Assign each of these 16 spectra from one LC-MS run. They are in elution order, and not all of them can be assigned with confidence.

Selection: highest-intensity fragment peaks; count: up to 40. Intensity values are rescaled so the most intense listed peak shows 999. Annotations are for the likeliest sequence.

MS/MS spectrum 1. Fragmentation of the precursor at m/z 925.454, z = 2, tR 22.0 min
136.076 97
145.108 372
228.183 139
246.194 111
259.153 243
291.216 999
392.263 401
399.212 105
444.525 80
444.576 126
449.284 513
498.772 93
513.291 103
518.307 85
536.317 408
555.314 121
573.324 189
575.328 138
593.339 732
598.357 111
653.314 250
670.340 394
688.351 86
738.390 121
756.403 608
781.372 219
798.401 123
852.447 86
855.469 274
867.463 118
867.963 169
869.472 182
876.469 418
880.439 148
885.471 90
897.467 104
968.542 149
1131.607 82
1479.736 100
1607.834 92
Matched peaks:
- 291.22: y1+ +K[+144.1021]
- 392.26: y2+ +T
- 449.28: y3+ +G
- 536.32: y4+ +S
- 593.34: y5+ +G
- 756.40: y6+ +Y
- 855.47: y7+ +V
- 259.15: b1+ +[+144.1021]-N
- 518.31: y4-H2O+
- 575.33: y5-H2O+
- 738.39: y6-H2O+
- 399.21: b3-H3PO4+
- 555.31: b4-H3PO4+
- 670.34: b5-H3PO4+
- 798.40: b6-H3PO4+
- 897.47: b7-H3PO4+
- 498.77: b8-H3PO4++
- 876.47: precursor-H3PO4++
- 136.08: imm Y
- 145.11: tag ion
Proposed peptide: [+144.1021]-NAS[+79.9663]RDQVVYGSGTK[+144.1021]
Posterior probability: 99%
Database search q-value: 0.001
Source protein: Voltage-gated chloride channel TMC4 (TMC4, Q7Z404)

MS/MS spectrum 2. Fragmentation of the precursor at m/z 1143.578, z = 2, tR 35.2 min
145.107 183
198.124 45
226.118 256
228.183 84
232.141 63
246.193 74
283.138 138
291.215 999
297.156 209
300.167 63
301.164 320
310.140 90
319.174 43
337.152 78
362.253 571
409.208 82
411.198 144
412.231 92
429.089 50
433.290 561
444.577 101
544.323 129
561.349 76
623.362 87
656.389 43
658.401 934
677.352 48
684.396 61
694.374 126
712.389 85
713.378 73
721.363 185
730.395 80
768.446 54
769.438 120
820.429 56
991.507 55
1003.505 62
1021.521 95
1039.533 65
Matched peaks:
- 291.22: y1+ +K[+144.1021]
- 362.25: y2+ +A
- 433.29: y3+ +A
- 561.35: y4+ +Q
- 658.40: y5+ +P
- 232.14: b1+ +[+144.1021]-S
- 544.32: y4-NH3+
- 769.44: y6-NH3+
- 730.40: y13-NH3++
- 301.16: b2-H3PO4+
- 712.39: b6-H3PO4+
- 1021.52: b9-H3PO4+
- 198.12: int(QP-CO)
- 226.12: int(QP)
- 283.14: int(PGQ)
- 297.16: int(PQA)
- 310.14: int(PPD)
- 409.21: int(PPDV)
- 411.20: int(PGQQ)
- 412.23: int(PSAR)
- 145.11: tag ion
Proposed peptide: [+144.1021]-SS[+79.9663]PSARPPDVPGQQPQAAK[+144.1021]
Posterior probability: 50%
Runners-up: [+144.1021]-SSPS[+79.9663]ARPPDVPGQQPQAAK[+144.1021] (confidence 50%)
The fragments leave the site open.
Source protein: E3 ubiquitin-protein ligase ZFP91 (ZFP91, Q96JP5)

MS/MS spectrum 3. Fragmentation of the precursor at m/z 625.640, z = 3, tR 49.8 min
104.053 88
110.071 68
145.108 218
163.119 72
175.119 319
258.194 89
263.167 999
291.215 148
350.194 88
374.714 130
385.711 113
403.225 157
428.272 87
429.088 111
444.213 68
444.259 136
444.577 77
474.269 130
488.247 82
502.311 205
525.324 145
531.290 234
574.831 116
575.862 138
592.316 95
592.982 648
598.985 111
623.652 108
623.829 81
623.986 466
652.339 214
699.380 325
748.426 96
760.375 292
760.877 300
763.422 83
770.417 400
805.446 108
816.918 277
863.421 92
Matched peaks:
- 175.12: y1+ +R
- 428.27: y3+ +PR
- 525.32: y4+ +P
- 263.17: y4++
- 258.19: b1+ +[+144.1021]-L
- 474.27: b3+ +SE
- 531.29: b4+ +G
- 699.38: b6+ +PA
- 770.42: b7+ +A
- 748.43: y7-H3PO4+
- 374.71: y7-H3PO4++
- 805.45: y8-H3PO4+
- 403.23: y8-H3PO4++
- 623.83: y13-H3PO4++
- 652.34: y14-H3PO4++
- 760.38: y16-H3PO4++
- 592.98: precursor-H3PO4+++
- 104.05: imm M
- 145.11: tag ion
- 760.88: y16-H3PO4++ iso1
Proposed peptide: [+144.1021]-LSEGPAAMAGPGS[+79.9663]PPRR
Posterior probability: 99%
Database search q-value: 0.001
Source protein: AP-4 complex accessory subunit RUSC2 (RUSC2, Q8N2Y8)

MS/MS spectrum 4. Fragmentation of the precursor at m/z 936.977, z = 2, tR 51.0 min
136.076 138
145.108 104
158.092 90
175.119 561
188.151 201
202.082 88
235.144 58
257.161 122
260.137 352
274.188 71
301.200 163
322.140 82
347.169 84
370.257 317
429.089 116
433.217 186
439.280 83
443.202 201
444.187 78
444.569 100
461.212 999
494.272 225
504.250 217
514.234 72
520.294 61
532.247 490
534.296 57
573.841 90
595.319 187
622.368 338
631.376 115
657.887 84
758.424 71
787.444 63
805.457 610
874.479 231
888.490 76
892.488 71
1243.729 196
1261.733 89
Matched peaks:
- 175.12: y1+ +R
- 274.19: y2+ +V
- 494.27: y4+ +GY
- 595.32: y5+ +T
- 805.46: y7+ +PL
- 260.14: b1+ +[+144.1021]-D
- 347.17: b2+ +S
- 461.21: b3+ +N
- 532.25: b4+ +A
- 158.09: y1-NH3+
- 257.16: y2-NH3+
- 787.44: y7-H2O+
- 874.48: y8-H3PO4+
- 573.84: y9-H3PO4++
- 1243.73: y10-H3PO4+
- 622.37: y10-H3PO4++
- 657.89: y11-H3PO4++
- 758.42: y13-H3PO4++
- 443.20: b3-H2O+
- 444.19: b3-NH3+
- 514.23: b4-H2O+
- 433.22: a3+
- 504.25: a4+
- 202.08: int(SN)
- 322.14: int(TGY)
- 370.26: int(PK[+144.1021])
- 136.08: imm Y
- 145.11: tag ion
Proposed peptide: [+144.1021]-DSNAPK[+144.1021]S[+79.9663]PLTGYVR
Posterior probability: 99%
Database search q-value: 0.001
Source protein: High mobility group protein 20A (HMG20A, Q9NP66)

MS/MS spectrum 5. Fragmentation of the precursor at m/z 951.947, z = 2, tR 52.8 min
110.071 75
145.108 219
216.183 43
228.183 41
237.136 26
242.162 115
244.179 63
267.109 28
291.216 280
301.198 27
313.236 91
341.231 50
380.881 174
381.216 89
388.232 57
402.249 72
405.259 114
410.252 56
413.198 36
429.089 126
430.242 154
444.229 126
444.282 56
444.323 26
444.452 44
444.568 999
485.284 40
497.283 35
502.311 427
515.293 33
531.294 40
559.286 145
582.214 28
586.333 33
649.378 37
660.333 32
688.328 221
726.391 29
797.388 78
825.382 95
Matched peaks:
- 291.22: y1+ +K[+144.1021]
- 405.26: y2+ +N
- 502.31: y3+ +P
- 649.38: y4+ +F
- 244.18: b1+ +[+144.1021]-V
- 301.20: b2+ +G
- 430.24: b3+ +E
- 559.29: b4+ +E
- 688.33: b5+ +E
- 825.38: b6+ +H
- 413.20: b6++
- 388.23: y2-NH3+
- 485.28: y3-NH3+
- 216.18: a1+
- 402.25: a3+
- 531.29: a4+
- 660.33: a5+
- 797.39: a6+
- 237.14: int(HV)
- 267.11: int(EH)
- 110.07: imm H
- 145.11: tag ion
Proposed peptide: [+144.1021]-VGEEEHVY[+79.9663]SFPNK[+144.1021]
Posterior probability: 60%
Runners-up: [+144.1021]-VGEEEHVYS[+79.9663]FPNK[+144.1021] (confidence 40%)
The fragments leave the site open.
Source protein: Paxillin (PXN, P49023)

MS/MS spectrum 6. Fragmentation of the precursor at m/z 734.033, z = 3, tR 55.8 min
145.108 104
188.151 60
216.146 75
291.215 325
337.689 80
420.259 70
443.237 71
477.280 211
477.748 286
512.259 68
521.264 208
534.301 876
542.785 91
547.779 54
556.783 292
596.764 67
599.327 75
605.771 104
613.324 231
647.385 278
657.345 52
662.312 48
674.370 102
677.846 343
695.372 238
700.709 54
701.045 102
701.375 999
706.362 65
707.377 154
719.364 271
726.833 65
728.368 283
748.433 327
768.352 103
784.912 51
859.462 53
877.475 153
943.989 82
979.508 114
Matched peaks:
- 291.22: y1+ +K[+144.1021]
- 420.26: y2+ +E
- 477.28: y3+ +G
- 534.30: y4+ +G
- 647.39: y5+ +L
- 748.43: y6+ +T
- 877.48: y7+ +E
- 216.15: b1+ +[+144.1021]-A
- 674.37: b5+
- 337.69: b5++
- 443.24: b7++ +PN
- 605.77: b10++ +S[+79.9663]SA
- 662.31: b11++ +L
- 726.83: b12++ +E
- 859.46: y7-H2O+
- 943.99: y17-H3PO4++
- 657.35: b5-NH3+
- 477.75: b8-H3PO4++
- 521.26: b9-H3PO4++
- 556.78: b10-H3PO4++
- 596.76: b10-H2O++
- 613.32: b11-H3PO4++
- 677.85: b12-H3PO4++
- 768.35: b13-H2O++
- 784.91: b14-H3PO4++
- 188.15: a1+
- 701.38: precursor-H3PO4+++
- 145.11: tag ion
Proposed peptide: [+144.1021]-ASQSRPNS[+79.9663]SALETLGGEK[+144.1021]
Posterior probability: 85%
Runners-up: [+144.1021]-ASQSRPNSS[+79.9663]ALETLGGEK[+144.1021] (confidence 10%)
The fragments leave the site open.
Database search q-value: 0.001
Source protein: Serine/threonine-protein kinase 10 (STK10, O94804)

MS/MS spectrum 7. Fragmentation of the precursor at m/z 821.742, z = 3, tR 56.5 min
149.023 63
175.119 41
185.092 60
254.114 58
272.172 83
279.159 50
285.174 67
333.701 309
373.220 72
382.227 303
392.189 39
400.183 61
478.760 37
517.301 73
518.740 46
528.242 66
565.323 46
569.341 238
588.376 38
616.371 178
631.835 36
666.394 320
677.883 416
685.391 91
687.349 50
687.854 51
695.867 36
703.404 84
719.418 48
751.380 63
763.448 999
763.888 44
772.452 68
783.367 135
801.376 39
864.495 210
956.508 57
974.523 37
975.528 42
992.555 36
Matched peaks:
- 175.12: y1+ +R
- 272.17: y2+ +P
- 373.22: y3+ +T
- 569.34: y5+ +PV
- 285.17: y5++
- 666.39: y6+ +P
- 333.70: y6++
- 763.45: y7+ +P
- 382.23: y7++
- 864.50: y8+ +T
- 992.56: y9+ +Q
- 801.38: b5+
- 975.53: y9-NH3+
- 687.85: y13-NH3++
- 517.30: b3-H2O+
- 616.37: b4-H2O+
- 703.40: b5-H3PO4+
- 783.37: b5-H2O+
- 392.19: b5-H2O++
- 974.52: b8-H3PO4+
- 528.24: b8-NH3++
- 687.35: b12-H3PO4++
- 751.38: b13-H3PO4++
- 185.09: int(PS)
- 400.18: int(PSSQ)
Proposed peptide: [+144.1021]-RFSVS[+79.9663]PSSPSSQQTPPPVTPR
Posterior probability: 45%
Runners-up: [+144.1021]-RFS[+79.9663]VSPSSPSSQQTPPPVTPR (confidence 40%); [+144.1021]-RFSVSPSS[+79.9663]PSSQQTPPPVTPR (confidence 10%)
The fragments leave the site open.
Source protein: Dedicator of cytokinesis protein 1 (DOCK1, Q14185)

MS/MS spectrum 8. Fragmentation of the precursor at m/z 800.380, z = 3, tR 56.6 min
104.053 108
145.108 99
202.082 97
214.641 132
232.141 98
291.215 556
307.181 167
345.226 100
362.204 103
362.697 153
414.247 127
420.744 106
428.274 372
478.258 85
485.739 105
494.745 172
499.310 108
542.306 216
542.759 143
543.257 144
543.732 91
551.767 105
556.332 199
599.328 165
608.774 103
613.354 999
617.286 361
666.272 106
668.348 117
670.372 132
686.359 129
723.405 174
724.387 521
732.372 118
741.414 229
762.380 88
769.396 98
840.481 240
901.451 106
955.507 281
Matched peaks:
- 291.22: y1+ +K[+144.1021]
- 428.27: y2+ +H
- 214.64: y2++
- 499.31: y3+ +A
- 556.33: y4+ +G
- 613.35: y5+ +G
- 307.18: y5++
- 741.41: y6+ +Q
- 840.48: y7+ +V
- 420.74: y7++
- 955.51: y8+ +D
- 478.26: y8++
- 232.14: b1+ +[+144.1021]-S
- 345.23: b2+ +L
- 724.39: y6-NH3+
- 362.70: y6-NH3++
- 414.25: b3-H3PO4+
- 542.31: b4-H3PO4+
- 599.33: b5-H3PO4+
- 686.36: b6-H3PO4+
- 901.45: b8-H3PO4+
- 202.08: int(NS)
- 104.05: imm M
- 145.11: tag ion
Proposed peptide: [+144.1021]-SLS[+79.9663]QGSTNSNMLDVQGGAHK[+144.1021]
Posterior probability: 95%
Source protein: Rap guanine nucleotide exchange factor 6 (RAPGEF6, Q8TEU7)

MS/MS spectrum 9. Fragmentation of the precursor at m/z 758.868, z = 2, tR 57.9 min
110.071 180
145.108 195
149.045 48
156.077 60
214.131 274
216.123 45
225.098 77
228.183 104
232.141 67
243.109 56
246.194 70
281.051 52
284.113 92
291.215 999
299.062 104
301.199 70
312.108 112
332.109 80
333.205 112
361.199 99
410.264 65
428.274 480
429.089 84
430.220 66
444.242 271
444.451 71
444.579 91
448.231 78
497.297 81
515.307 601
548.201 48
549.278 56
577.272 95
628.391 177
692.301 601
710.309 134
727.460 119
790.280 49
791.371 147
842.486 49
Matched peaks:
- 291.22: y1+ +K[+144.1021]
- 428.27: y2+ +H
- 515.31: y3+ +S
- 628.39: y4+ +I
- 727.46: y5+ +V
- 842.49: y6+ +D
- 312.11: b1+ +[+144.1021]-S[+79.9663]
- 790.28: b5+
- 410.26: y2-H2O+
- 497.30: y3-H2O+
- 361.20: b2-H3PO4+
- 448.23: b3-H3PO4+
- 577.27: b4-H3PO4+
- 692.30: b5-H3PO4+
- 791.37: b6-H3PO4+
- 284.11: a1+
- 225.10: int(SH)
- 332.11: int(SED)
- 110.07: imm H
- 145.11: tag ion
Proposed peptide: [+144.1021]-S[+79.9663]FSEDVISHK[+144.1021]
Posterior probability: 80%
Runners-up: [+144.1021]-SFS[+79.9663]EDVISHK[+144.1021] (confidence 15%)
The fragments leave the site open.

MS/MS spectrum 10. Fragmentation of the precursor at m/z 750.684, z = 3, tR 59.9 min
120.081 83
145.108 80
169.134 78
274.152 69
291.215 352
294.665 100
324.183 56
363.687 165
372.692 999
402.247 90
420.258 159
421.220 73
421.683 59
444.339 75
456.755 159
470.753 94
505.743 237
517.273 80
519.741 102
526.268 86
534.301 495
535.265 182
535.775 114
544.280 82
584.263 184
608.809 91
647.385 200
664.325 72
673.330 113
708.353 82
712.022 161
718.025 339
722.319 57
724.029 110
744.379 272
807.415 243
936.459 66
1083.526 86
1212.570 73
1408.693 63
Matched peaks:
- 291.22: y1+ +K[+144.1021]
- 420.26: y2+ +E
- 534.30: y3+ +N
- 647.39: y4+ +I
- 807.42: y5+ +C[+57.0215]
- 936.46: y6+ +E
- 1083.53: y7+ +F
- 1212.57: y8+ +E
- 1408.69: y10+ +PV
- 274.15: b1+ +[+144.1021]-E
- 294.67: b4++ +ASR
- 421.68: b6++ +SS[+79.9663]
- 519.74: b8++ +PV
- 584.26: b9++ +E
- 722.32: b11++ +FE
- 402.25: y2-H2O+
- 517.27: y3-NH3+
- 744.38: b6-H3PO4+
- 372.69: b6-H3PO4++
- 421.22: b7-H3PO4++
- 470.75: b8-H3PO4++
- 608.81: b10-H3PO4++
- 673.33: b11-H3PO4++
- 718.03: precursor-H3PO4+++
- 120.08: imm F
- 145.11: tag ion
Proposed peptide: [+144.1021]-EASRSS[+79.9663]PVEFEC[+57.0215]INEK[+144.1021]
Posterior probability: 80%
Runners-up: [+144.1021]-EASRS[+79.9663]SPVEFEC[+57.0215]INEK[+144.1021] (confidence 15%)
The fragments leave the site open.
Source protein: Copine-3 (CPNE3, O75131)

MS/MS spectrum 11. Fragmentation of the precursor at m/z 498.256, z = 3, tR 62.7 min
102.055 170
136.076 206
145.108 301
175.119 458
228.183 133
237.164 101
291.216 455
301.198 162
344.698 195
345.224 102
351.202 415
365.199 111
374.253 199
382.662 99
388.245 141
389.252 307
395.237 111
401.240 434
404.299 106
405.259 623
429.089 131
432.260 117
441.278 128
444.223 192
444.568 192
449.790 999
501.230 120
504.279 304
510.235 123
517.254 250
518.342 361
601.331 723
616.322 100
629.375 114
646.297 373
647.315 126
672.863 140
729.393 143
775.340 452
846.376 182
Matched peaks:
- 291.22: y1+ +K[+144.1021]
- 405.26: y2+ +N
- 518.34: y3+ +L
- 517.25: b3+ +[+144.1021]-WGE
- 646.30: b4+ +E
- 775.34: b5+ +E
- 846.38: b6+ +A
- 629.38: y4-H2O+
- 351.20: y5-NH3++
- 102.06: imm E
- 145.11: tag ion
Proposed peptide: [+144.1021]-WGEEEAELNK[+144.1021]
Posterior probability: 99%
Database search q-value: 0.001
Source protein: Cysteine--tRNA ligase, cytoplasmic (CARS1, P49589)

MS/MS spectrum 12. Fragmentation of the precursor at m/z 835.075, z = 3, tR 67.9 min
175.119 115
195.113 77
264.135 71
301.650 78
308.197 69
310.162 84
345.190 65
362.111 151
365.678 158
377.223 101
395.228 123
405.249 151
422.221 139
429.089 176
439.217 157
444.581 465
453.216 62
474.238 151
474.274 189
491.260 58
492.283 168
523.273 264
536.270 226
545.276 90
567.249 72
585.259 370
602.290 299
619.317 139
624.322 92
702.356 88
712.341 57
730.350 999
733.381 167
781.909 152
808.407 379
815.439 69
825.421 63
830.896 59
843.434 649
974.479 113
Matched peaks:
- 175.12: y1+ +R
- 523.27: y4+ +PNH
- 624.32: y5+ +T
- 808.41: y7+ +PS
- 585.26: y10++ +PPS[+79.9663]
- 830.90: y15++
- 345.19: b2+ +[+144.1021]-AE
- 602.29: b4+ +EQ
- 730.35: b5+ +Q
- 843.43: b6+ +L
- 439.22: y8-H3PO4++
- 974.48: y9-H3PO4+
- 536.27: y10-H3PO4++
- 733.38: y14-H3PO4++
- 781.91: y15-H3PO4++
- 712.34: b5-H2O+
- 825.42: b6-H2O+
- 702.36: a5+
- 815.44: a6+
- 195.11: int(PP)
- 308.20: int(LPP)
- 362.11: int(PPS[+79.9663])
- 395.23: int(PPLS)
- 405.25: int(LPPP)
- 492.28: int(PPPLS)
Proposed peptide: [+144.1021]-AEEQQLPPPLSPPS[+79.9663]PSTPNHR
Posterior probability: 95%
Source protein: Myosin phosphatase Rho-interacting protein (MPRIP, Q6WCQ1)

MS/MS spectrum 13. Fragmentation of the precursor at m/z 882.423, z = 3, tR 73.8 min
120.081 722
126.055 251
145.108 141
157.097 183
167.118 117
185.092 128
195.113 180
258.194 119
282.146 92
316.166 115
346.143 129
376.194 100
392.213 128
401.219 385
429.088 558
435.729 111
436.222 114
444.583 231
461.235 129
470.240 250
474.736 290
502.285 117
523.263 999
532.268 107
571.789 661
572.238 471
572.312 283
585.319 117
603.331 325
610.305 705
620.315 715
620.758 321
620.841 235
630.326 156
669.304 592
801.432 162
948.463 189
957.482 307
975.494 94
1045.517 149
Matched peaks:
- 376.19: y3+ +SNR
- 610.31: y5+ +PH
- 669.30: y12++
- 258.19: b1+ +[+144.1021]-I
- 502.29: b3+ +PM[+15.9949]
- 603.33: b4+ +T
- 801.43: b6+ +PT
- 975.49: b8+ +SS
- 948.46: y9-H3PO4+
- 474.74: y9-H3PO4++
- 1045.52: y10-H3PO4+
- 523.26: y10-H3PO4++
- 571.79: y11-H3PO4++
- 620.32: y12-H3PO4++
- 585.32: b4-H2O+
- 957.48: b8-H2O+
- 157.10: int(SP-CO)
- 167.12: int(PP-CO)
- 185.09: int(SP)
- 195.11: int(PP)
- 282.15: int(SPP)
- 346.14: int(PM[+15.9949]T)
- 120.08: imm F
- 145.11: tag ion
Proposed peptide: [+144.1021]-IPM[+15.9949]TPTSSFVSPPPPTAS[+79.9663]PHSNR
Posterior probability: 85%
Runners-up: [+144.1021]-IPM[+15.9949]TPTSSFVSPPPPT[+79.9663]ASPHSNR (confidence 10%)
The fragments leave the site open.
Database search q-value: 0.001
Source protein: Interferon regulatory factor 2-binding protein 2 (IRF2BP2, Q7Z5L9)

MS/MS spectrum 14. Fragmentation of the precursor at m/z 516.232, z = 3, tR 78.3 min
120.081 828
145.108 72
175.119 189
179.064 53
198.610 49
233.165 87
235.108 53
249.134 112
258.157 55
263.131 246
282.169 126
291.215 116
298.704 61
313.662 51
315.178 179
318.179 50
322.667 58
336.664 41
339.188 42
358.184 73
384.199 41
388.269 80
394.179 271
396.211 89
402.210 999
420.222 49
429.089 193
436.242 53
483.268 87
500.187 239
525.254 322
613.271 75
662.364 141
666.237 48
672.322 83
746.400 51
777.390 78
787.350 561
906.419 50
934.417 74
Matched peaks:
- 175.12: y1+ +R
- 500.19: y4+ +SGT[+79.9663]
- 613.27: y5+ +I
- 282.17: b1+ +[+144.1021]-H
- 396.21: b2+ +N
- 198.61: b2++
- 525.25: b3+ +E
- 263.13: b3++
- 672.32: b4+ +F
- 336.66: b4++
- 787.35: b5+ +D
- 394.18: b5++
- 934.42: b6+ +F
- 258.16: y2-H3PO4+
- 315.18: y3-H3PO4+
- 402.21: y4-H3PO4+
- 662.36: y6-H3PO4+
- 777.39: y7-H3PO4+
- 906.42: a6+
- 120.08: imm F
- 145.11: tag ion
Proposed peptide: [+144.1021]-HNEFDFISGT[+79.9663]R
Posterior probability: 98%
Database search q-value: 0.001
Source protein: Bifunctional 3'-phosphoadenosine 5'-phosphosulfate synthase 2 (PAPSS2, O95340)

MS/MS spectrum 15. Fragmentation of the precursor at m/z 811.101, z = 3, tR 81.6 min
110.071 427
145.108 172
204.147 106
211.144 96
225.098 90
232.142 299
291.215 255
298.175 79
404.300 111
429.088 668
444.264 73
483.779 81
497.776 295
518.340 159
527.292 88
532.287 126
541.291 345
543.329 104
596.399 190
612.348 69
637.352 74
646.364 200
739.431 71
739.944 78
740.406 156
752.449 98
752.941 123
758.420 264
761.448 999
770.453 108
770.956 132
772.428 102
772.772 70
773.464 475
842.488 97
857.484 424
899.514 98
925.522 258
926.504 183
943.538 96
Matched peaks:
- 291.22: y1+ +K[+144.1021]
- 404.30: y2+ +L
- 518.34: y3+ +N
- 773.46: y6+ +PSA
- 232.14: b1+ +[+144.1021]-S
- 543.33: b4+ +PTL
- 758.42: b6+ +SQ
- 857.48: b7+ +V
- 497.78: b8++ +H
- 541.29: b9++ +S
- 646.36: b11++ +PL
- 842.49: y7-H3PO4+
- 943.54: y8-H3PO4+
- 612.35: b5-H2O+
- 740.41: b6-H2O+
- 532.29: b9-H2O++
- 637.35: b11-H2O++
- 204.15: a1+
- 211.14: int(PL)
- 225.10: int(HS)
- 298.18: int(SPL)
- 110.07: imm H
- 145.11: tag ion
Proposed peptide: [+144.1021]-SPTLSQVHSPLVTS[+79.9663]PSANLK[+144.1021]
Posterior probability: 85%
Runners-up: [+144.1021]-SPTLSQVHS[+79.9663]PLVTSPSANLK[+144.1021] (confidence 5%)
The fragments leave the site open.
Source protein: B-cell CLL/lymphoma 9-like protein (BCL9L, Q86UU0)

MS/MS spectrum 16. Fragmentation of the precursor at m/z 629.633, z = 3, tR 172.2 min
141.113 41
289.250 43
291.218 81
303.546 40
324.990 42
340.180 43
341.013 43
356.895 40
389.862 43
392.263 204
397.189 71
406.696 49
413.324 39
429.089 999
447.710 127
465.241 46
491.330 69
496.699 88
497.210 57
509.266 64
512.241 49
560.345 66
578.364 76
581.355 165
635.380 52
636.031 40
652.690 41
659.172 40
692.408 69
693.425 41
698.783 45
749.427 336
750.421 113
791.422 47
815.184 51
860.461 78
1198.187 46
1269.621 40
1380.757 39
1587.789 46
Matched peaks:
- 291.22: y1+ +K[+144.1021]
- 392.26: y2+ +T
- 491.33: y3+ +V
- 578.36: y4+ +S
- 635.38: y5+ +G
- 692.41: y6+ +G
- 749.43: y7+ +G
- 698.78: b13++
- 560.35: y4-H2O+
- 860.46: y8-NH3+
- 509.27: b4-H2O+
- 496.70: b8-H2O++
- 750.42: y7+ iso1
Proposed peptide: [+144.1021]-ASSHS[+79.9663]SQTQGGGSVTK[+144.1021]
Posterior probability: 35%
Runners-up: [+144.1021]-ASS[+79.9663]HSSQTQGGGSVTK[+144.1021] (confidence 20%); [+144.1021]-ASSHSS[+79.9663]QTQGGGSVTK[+144.1021] (confidence 20%); [+144.1021]-AS[+79.9663]SHSSQTQGGGSVTK[+144.1021] (confidence 10%); another sequence or form (confidence 15%)
The fragments leave the site open.
Source protein: Prelamin-A/C (LMNA, P02545)

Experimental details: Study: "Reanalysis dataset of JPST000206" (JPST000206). The sample derives from Homo sapiens. Quantitative phosphoproteomics comparing a metastatic clone of the colorectal cancer cell line HCT116 with its non-metastatic parent clone. Experimental condition: strain: HCT116; material: cells; extract: IMAC phosphopeptide enrichment; itraq mix: metastatic clone (116, 117) and non-metastatic parent clone (114, 115). Digestion: trypsin. The mass spectrometer used for acquisition was LTQ Orbitrap Velos.